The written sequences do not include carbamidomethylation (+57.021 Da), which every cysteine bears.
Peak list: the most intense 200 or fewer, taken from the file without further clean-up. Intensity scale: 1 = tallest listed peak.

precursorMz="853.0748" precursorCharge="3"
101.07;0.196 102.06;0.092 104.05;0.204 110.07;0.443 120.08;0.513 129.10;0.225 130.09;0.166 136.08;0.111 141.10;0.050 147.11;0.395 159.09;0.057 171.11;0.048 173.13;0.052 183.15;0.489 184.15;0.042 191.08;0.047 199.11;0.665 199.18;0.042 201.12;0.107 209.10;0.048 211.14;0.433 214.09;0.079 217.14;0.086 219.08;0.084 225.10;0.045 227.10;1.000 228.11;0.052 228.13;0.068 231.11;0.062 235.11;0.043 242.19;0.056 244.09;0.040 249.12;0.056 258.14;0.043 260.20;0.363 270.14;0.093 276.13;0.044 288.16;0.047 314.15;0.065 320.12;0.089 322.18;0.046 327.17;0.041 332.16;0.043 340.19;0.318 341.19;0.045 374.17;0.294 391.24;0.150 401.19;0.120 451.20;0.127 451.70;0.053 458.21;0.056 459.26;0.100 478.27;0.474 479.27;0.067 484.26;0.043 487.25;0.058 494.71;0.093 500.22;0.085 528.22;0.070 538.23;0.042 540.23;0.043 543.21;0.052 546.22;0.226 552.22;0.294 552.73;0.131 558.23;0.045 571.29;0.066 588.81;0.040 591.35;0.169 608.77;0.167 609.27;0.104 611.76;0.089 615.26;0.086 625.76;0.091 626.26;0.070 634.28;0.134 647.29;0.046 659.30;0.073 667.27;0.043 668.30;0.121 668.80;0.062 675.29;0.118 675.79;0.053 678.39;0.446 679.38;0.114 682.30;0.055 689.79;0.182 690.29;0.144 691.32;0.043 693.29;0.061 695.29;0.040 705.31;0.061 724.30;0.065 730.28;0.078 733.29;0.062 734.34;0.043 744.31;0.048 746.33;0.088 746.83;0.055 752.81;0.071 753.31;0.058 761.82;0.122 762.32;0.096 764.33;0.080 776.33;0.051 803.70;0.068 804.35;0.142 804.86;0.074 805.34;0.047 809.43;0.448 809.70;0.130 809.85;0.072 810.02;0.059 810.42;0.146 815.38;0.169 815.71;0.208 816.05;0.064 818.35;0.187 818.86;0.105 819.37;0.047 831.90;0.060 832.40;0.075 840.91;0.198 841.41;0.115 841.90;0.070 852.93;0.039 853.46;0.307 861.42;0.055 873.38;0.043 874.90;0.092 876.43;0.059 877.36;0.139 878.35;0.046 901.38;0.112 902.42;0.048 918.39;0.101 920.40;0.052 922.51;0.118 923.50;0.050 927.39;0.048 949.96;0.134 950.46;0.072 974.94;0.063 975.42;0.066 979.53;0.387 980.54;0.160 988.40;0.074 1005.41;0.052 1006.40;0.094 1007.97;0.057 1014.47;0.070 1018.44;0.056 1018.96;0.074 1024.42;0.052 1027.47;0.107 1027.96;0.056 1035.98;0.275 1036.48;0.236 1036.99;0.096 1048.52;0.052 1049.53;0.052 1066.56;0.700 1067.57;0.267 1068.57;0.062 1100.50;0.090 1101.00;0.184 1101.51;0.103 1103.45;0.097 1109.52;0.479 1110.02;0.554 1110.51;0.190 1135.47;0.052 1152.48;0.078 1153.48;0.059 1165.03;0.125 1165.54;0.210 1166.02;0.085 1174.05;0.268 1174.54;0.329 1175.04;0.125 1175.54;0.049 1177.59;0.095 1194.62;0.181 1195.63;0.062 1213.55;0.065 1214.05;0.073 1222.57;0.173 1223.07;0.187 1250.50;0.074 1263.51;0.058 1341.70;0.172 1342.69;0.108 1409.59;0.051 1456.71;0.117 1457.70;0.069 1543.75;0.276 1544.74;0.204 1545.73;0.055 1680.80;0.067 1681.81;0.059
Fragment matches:
y1 147.11
y2 260.20
y3 391.24
y4 478.27
y5 591.35
y6 678.39
y7 809.43
y8 922.51
y9 979.53
y10 1066.56
y11 1194.62
y12 1341.70
y13 1456.71
y14 1543.75
y15 1680.80
y15++ 840.91
y16++ 876.43
y17++ 949.96
y19++ 1035.98
y20++ 1109.52
y22++ 1222.57
y22+++ 815.38
b2 211.14
b3 340.19
b4 487.25
b6 659.30
b9 1014.47
b11++ 608.77
b12++ 682.30
b13++ 746.33
b15++ 818.35
b16++ 874.90
y1-H2O 129.10
y1-NH3 130.09
y2-H2O 242.19
y10-NH3 1049.53
y11-NH3 1177.59
y11-H2O++ 588.81
y15-H2O++ 831.90
y19-NH3++ 1027.47
y20-H2O++ 1100.50
y20-NH3++ 1101.00
y21-H2O++ 1165.03
y22-H2O++ 1213.55
b3-H2O 322.18
b18-NH3++ 975.42
a2 183.15
a4 459.26
int GL 171.11
int SI-CO 173.13
int MS-CO 191.08
int PE-CO 199.11
int SI 201.12
int AH 209.10
int MS 219.08
int HS 225.10
int PE 227.10
int SGL 258.14
int SIS-H2O 270.14
int FQ 276.13
int SIS 288.16
int LMS-H2O 314.15
int FGD 320.12
int LMS 332.16
int PEF 374.17
int PEFGD 546.22
int PEFGDF 693.29
Imm-Q 101.07
Imm-E 102.06
Imm-M 104.05
Imm-H 110.07
Imm-F 120.08
a2 M+1 184.15
int PE M+1 228.11
y4 M+1 479.27
b11++ M+1 609.27
y6 M+1 679.38
b13++ M+1 746.83
y22+++ M+1 815.71
y22+++ M+2 816.05
y15-H2O++ M+1 832.40
y15++ M+1 841.41
y17++ M+1 950.46
y9 M+1 980.54
y19-NH3++ M+1 1027.96
y19++ M+1 1036.48
y19++ M+2 1036.99
y10 M+1 1067.57
y10 M+2 1068.57
y20-NH3++ M+1 1101.51
y20++ M+1 1110.02
y21-H2O++ M+1 1165.54
y22-H2O++ M+1 1214.05
y22++ M+1 1223.07
y15 M+1 1681.81
Suggested sequence: LPEFGDFAHSDFQSGLMSISMIK
Confidence in the match: 99%
Runners-up: -
PTMs: none
Formula: C115H173N27O35S2
Theoretical neutral mass: 2556.2029 Da
From protein: H2-O alpha (H2-Oa, Q9QWV1)
Species: Mus musculus
Neutral mass: 2556.203 Da

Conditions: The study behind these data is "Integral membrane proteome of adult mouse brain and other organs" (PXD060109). The analysed material came from Mus musculus. Sample conditions: genotype: wild type; material: spleen; extract: integral membrane fraction (carbonate-extracted); time: adult. enzyme=trypsin.